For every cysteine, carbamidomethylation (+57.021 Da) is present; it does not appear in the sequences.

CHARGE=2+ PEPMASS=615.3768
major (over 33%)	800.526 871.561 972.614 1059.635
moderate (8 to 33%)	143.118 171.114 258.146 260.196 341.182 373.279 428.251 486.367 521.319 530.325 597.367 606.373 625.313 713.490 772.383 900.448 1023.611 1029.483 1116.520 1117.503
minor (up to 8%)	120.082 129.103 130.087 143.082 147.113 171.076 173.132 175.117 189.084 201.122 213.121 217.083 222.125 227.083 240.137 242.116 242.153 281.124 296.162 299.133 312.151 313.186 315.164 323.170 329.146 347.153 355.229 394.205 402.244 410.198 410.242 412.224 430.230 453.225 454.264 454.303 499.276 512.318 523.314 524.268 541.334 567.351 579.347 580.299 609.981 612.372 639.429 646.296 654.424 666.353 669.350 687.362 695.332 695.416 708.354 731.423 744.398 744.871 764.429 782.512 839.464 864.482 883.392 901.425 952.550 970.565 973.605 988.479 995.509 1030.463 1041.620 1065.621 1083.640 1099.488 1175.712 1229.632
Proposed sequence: GLSTASVQLLLK (prob. 0.99)
Mods: none; Chemical formula: C55H100N14O17; Monoisotopic mass: 1228.7391 Da; Mass error: -0.0 ppm; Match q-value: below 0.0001; Order not shown by the fragments: G1-L2, V7-Q8
Annotation: 147.113: y1, 260.196: y2, 373.279: y3, 486.367: y4, 713.490: y6, 800.526: y7, 871.561: y8, 972.614: y9, 1059.635: y10, 530.325: y10(2+), 171.114: b2, 258.146: b3, 430.230: b5, 744.398: b8, 970.565: b10, 1083.640: b11, 129.103: y1-H2O, 130.087: y1-NH3, 782.512: y7-H2O, 1041.620: y10-H2O, 521.319: y10-H2O(2+), 240.137: b3-H2O, 341.182: b4-H2O, 412.224: b5-H2O, 839.464: b9-H2O, 952.550: b10-H2O, 1065.621: b11-H2O, 143.118: a2, 606.373: precursor-H2O(2+), 201.122: int. LS, 315.164: int. SVQ, 428.251: int. SVQL, 454.303: int. VQLL

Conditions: The sample comes from Sus scrofa domesticus. Sample details: material: spermatozoa. Protease: trypsin. Note that the instrument was TripleTOF 5600.